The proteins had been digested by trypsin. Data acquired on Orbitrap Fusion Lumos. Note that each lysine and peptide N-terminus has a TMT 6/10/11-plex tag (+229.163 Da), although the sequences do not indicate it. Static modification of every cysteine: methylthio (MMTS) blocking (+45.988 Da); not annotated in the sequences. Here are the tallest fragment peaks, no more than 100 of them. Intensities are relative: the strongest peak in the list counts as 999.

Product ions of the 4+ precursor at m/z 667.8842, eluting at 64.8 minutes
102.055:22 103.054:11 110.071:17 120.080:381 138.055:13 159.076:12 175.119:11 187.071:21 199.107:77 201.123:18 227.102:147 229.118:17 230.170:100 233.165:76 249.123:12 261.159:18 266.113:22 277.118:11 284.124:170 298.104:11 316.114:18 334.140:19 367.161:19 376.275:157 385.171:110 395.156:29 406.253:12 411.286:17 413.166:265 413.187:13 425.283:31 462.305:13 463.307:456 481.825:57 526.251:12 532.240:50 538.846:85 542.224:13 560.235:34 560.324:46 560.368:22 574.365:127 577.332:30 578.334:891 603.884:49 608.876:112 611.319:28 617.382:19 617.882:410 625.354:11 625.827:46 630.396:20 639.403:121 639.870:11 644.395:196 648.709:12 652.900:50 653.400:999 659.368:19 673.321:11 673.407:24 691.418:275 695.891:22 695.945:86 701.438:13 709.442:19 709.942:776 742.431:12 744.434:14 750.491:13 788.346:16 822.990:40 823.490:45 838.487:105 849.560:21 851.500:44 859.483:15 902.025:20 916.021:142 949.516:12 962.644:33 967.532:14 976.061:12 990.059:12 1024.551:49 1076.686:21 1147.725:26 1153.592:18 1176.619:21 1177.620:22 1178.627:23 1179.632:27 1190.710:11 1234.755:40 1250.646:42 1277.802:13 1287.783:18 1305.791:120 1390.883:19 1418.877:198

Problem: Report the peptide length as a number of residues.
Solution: Peptide length = 18 residues.

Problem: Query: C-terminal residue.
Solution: K (lysine).

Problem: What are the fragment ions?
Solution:
376.275  y1 +K
463.307  y2 +S
578.334  y3 +D
691.418  y4 +I
838.487  y5 +F
967.532  y6 +Q(+0.98)
1024.551  y7 +G
1153.592  y8 +E
1250.646  y9 +P
625.827  y9^2+
750.491  b2 +YK
849.560  b3 +V
425.283  b3^2+
962.644  b4 +L
481.825  b4^2+
1076.686  b5 +N
538.846  b5^2+
1147.725  b6 +A
574.365  b6^2+
1234.755  b7 +S
617.882  b7^2+
1305.791  b8 +A
653.400  b8^2+
1418.877  b9 +I
709.942  b9^2+
822.990  b11^2+ +PE
851.500  b12^2+ +G
916.021  b13^2+ +Q(+0.98)
560.324  y3-H2O
673.407  y4-H2O
949.516  y6-H2O
608.876  b7-H2O^2+
1287.783  b8-H2O
644.395  b8-H2O^2+
1277.802  a8
1390.883  a9
159.076  int(AS)
187.071  int(EG)
199.107  int(PE-CO)
201.123  int(ID-CO)
227.102  int(PE)
229.118  int(ID)
233.165  int(FI-CO)
249.123  int(Q(+0.98)F-CO)
261.159  int(FI)
266.113  int(PEG-H2O)
277.118  int(Q(+0.98)F)
284.124  int(PEG)
298.104  int(EGQ(+0.98)-H2O)
316.114  int(EGQ(+0.98))
334.140  int(GQ(+0.98)F)
413.166  int(PEGQ(+0.98))
560.235  int(PEGQ(+0.98)F)
673.321  int(PEGQ(+0.98)FI)
102.055  imm(E)
120.080  imm(F)
230.170  whole tag
823.490  b11^2+ M+1

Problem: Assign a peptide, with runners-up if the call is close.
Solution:
1. YKVLNASAIPEGQ(+0.98)FIDSK (confident, 99%)

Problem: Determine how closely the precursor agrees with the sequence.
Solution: Expected m/z 667.8846; deviation -0.6 ppm.